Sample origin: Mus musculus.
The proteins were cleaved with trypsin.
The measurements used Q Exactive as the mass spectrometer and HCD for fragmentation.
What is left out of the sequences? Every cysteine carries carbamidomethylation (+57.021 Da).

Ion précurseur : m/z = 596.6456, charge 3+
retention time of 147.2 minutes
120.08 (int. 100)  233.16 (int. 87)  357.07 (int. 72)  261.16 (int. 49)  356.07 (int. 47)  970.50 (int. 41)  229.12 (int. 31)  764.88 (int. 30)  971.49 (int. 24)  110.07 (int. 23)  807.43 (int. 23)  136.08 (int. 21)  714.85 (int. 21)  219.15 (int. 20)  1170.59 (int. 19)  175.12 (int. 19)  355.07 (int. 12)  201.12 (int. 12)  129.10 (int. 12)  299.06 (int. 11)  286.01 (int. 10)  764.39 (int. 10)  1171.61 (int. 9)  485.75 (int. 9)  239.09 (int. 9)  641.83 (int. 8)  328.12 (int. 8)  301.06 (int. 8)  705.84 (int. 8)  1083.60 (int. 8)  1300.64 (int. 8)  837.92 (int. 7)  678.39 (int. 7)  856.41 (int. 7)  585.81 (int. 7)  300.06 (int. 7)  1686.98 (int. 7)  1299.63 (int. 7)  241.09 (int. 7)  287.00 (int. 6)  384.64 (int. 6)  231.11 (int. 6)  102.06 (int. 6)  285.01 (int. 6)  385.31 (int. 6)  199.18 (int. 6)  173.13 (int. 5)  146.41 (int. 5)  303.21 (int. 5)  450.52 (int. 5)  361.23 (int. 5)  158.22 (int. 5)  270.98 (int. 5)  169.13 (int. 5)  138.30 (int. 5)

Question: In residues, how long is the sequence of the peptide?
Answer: It has 14 residues.

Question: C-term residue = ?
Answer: R = arginine.

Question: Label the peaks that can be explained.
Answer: 120.08 is imm F | 233.16 is a(2) | 261.16 is b(2) | 970.50 is y(7) | 229.12 is internal-VE | 807.43 is y(6) | 136.08 is imm Y | 714.85 is y(11)(2+) | 1170.59 is y(9) | 175.12 is y(1) | 201.12 is internal-SI | 764.39 is y(12)(2+) | 485.75 is y(7)(2+) | 641.83 is y(10)-NH3(2+) | 705.84 is y(11)-H2O(2+) | 1083.60 is y(8) | 1300.64 is y(10)+i | 837.92 is y(13)(2+) | 678.39 is y(5) | 585.81 is y(9)(2+) | 1299.63 is y(10) | 102.06 is imm E | 173.13 is internal-SI-CO | 303.21 is y(2)

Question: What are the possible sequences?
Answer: IFVEESIYEEFVKR
Confidence in the match: secure, 99%

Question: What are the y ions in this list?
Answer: y1, y2, y5, y6, y7, y8, y9, y10, y11, y12 and y13.

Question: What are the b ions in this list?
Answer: b2.